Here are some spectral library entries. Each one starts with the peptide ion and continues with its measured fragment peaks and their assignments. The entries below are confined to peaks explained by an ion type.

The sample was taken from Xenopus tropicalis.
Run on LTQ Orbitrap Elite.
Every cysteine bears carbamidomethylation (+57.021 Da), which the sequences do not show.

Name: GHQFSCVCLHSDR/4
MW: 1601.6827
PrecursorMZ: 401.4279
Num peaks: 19
120.081 100 imm F
133.043 46 imm C(cam)
158.092 9 y1-NH3
175.119 68 y1
195.088 53 b2
257.621 25 y4 2+
305.134 14 b3-H2O
314.167 12 y5 2+
323.145 52 b3
377.177 45 y3
385.668 12 y6-NH3 2+
394.179 38 y6 2+
411.183 9 int CLH
443.712 25 y7 2+
470.214 17 b4
514.236 70 y4
627.321 43 y5
628.334 20 y5 isotope
787.350 49 y6
Conf.: 99%